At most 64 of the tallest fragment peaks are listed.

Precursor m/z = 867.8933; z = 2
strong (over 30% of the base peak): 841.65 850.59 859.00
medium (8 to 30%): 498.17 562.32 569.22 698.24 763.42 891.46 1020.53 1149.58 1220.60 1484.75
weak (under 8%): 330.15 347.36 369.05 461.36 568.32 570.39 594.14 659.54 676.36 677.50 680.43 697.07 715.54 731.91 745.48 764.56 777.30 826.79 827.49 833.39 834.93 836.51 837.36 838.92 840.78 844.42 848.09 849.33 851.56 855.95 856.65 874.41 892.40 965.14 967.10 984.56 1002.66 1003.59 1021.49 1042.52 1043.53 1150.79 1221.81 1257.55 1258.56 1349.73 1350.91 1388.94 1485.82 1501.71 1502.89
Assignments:
m/z 347.36: y3
m/z 461.36: y4
m/z 562.32: y5
m/z 676.36: y6
m/z 763.42: y7
m/z 891.46: y8
m/z 1020.53: y9
m/z 1149.58: y10
m/z 1220.60: y11
m/z 1349.73: y12
m/z 844.42: b7
m/z 1501.71: b13
m/z 330.15: y3-NH3
m/z 874.41: y8-NH3
m/z 1002.66: y9-H2O
m/z 1003.59: y9-NH3
m/z 369.05: b3-NH3
m/z 498.17: b4-NH3
m/z 568.32: b5-H2O
m/z 569.22: b5-NH3
m/z 698.24: b6-NH3
m/z 1042.52: b9-NH3
m/z 1257.55: b11-NH3
m/z 1484.75: b13-NH3
m/z 859.00: precursor-H2O^2+
m/z 570.39: b5-NH3 13C
m/z 677.50: y6 13C
m/z 764.56: y7 13C
m/z 892.40: y8 13C
m/z 1021.49: y9 13C
m/z 1043.53: b9-NH3 13C
m/z 1258.56: b11-NH3 13C
m/z 1350.91: y12 13C
m/z 1485.82: b13-NH3 13C
m/z 1502.89: b13 13C
Candidate: QAE(cam)EAEEQSNTNLSK [possible] or (cam)-QAEEAEEQSNTNLSK [unlikely] or QAEE(cam)AEEQSNTNLSK [unlikely]
Same sequence; the site is what is uncertain.

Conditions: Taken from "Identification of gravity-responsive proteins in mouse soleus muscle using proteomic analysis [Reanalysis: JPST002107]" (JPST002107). The material is from Mus musculus. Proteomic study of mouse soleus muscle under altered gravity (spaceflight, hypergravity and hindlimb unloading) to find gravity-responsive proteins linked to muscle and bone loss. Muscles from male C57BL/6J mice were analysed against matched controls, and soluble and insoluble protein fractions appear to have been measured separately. Recorded for this sample: strain: C57BL/6J; material: soleus muscle; treatment: hindlimb unloading. Peptides were generated by digestion with trypsin. Instrument = LTQ Orbitrap Elite. Expect fragment mass errors of up to 0.5 m/z.